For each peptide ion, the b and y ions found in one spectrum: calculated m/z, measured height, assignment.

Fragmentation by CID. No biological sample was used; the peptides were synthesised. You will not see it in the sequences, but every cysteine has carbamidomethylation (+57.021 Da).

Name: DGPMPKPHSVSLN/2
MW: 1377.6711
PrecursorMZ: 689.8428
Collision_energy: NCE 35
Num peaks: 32
246.145 2 y2
270.108 8 b3
333.177 4 y3
362.178 1 b7++
377.198 1 y7++
401.149 6 b4
430.708 2 b8++
432.245 2 y4
441.246 1 y8++
474.224 6 b9++
489.772 6 y9++
498.202 1 b5
519.277 3 y5
523.758 18 b10++
555.292 1 y10++
567.274 33 b11++
603.819 6 y11++
623.816 57 b12++
626.297 3 b6
632.329 100 y12++
656.336 2 y6
723.349 2 b7
753.389 5 y7
860.408 9 b8
881.484 2 y8
947.440 5 b9
978.537 26 y9
1046.509 20 b10
1109.577 1 y10
1133.541 5 b11
1206.630 1 y11
1246.625 1 b12

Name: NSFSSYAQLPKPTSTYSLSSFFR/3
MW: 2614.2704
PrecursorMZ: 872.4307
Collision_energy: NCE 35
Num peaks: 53
322.164 2 y5++
322.187 2 y2
349.151 6 b3
422.222 1 y7++
436.183 2 b4
469.256 4 y3
523.215 2 b5
554.277 1 y9++
556.288 8 y4
612.306 2 b11++
643.320 19 y5
648.317 2 y11++
686.278 4 b6
696.843 10 y12++
711.357 3 b13++
754.873 3 b14++
756.404 7 y6
757.315 11 b7
760.891 18 y13++
805.396 17 b15++
809.417 100 y14++
843.436 22 y7
865.959 1 y15++
885.374 5 b8
929.989 27 y16++
930.444 27 b17++
965.507 38 y17++
986.986 5 b18++
998.458 23 b9
1006.499 11 y8
1030.502 8 b19++
1047.039 26 y18++
1074.018 4 b20++
1090.555 36 y19++
1095.510 5 b10
1107.547 5 y9
1134.071 95 y20++
1194.579 6 y10
1207.605 48 y21++
1221.087 5 b22++
1223.605 3 b11
1251.121 1 y22++
1295.627 1 y11
1320.658 1 b12
1392.679 11 y12
1421.706 1 b13
1508.738 1 b14
1520.774 1 y13
1609.786 1 b15
1617.827 1 y14
1730.911 1 y15
1772.849 1 b16
1858.970 1 y16

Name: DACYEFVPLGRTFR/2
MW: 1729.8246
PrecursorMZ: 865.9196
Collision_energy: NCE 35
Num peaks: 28
322.187 1 y2
347.102 2 b3
423.751 3 y7++
473.285 1 y8++
510.165 1 b4
546.819 10 y9++
579.336 1 y4
611.341 1 y10++
636.358 1 y5
639.208 2 b5
692.872 4 y11++
749.442 1 y6
772.888 2 y12++
786.276 11 b6
808.406 100 y13++
846.494 12 y7
885.345 2 b7
945.563 2 y8
982.398 1 b8
1092.631 1 y9
1095.482 1 b9
1152.503 1 b10
1221.674 1 y10
1308.604 1 b11
1384.737 1 y11
1409.652 1 b12
1544.768 1 y12
1556.720 2 b13